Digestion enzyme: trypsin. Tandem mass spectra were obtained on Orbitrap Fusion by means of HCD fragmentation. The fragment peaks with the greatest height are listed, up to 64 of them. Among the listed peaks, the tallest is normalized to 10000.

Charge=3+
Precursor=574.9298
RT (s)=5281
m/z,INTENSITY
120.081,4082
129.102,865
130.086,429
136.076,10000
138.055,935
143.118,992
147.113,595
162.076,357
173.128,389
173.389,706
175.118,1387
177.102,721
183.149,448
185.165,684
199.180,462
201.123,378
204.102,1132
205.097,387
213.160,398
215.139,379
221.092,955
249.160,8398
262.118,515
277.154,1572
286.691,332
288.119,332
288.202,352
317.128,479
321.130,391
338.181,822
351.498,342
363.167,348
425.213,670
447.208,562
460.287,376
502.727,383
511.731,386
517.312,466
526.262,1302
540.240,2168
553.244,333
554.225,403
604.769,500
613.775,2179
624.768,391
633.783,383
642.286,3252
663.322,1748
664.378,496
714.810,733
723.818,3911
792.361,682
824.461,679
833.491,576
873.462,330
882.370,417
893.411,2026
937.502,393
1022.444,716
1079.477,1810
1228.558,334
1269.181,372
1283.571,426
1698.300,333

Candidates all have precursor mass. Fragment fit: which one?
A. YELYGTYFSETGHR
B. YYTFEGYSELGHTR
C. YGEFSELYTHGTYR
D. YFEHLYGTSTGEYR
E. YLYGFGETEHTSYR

E, YLYGFGETEHTSYR.

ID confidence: 99%
Identified fragments: y1 (175.118), y2 (338.181), y3 (425.213), y4 (526.262), y5 (663.322), y6 (792.361), y7 (893.411), y7++ (447.208), y8 (1022.444), y8++ (511.731), y9 (1079.477), y9++ (540.240), y10++ (613.775), y11 (1283.571), y11++ (642.286), y12++ (723.818), b2 (277.154), y8-H2O++ (502.727), y10-H2O++ (604.769), y12-H2O++ (714.810), a2 (249.160), int(GF-CO) (177.102), int(GF) (205.097), int(YG) (221.092), int(GFG) (262.118), int(GET) (288.119), Imm-F (120.081), Imm-Y (136.076)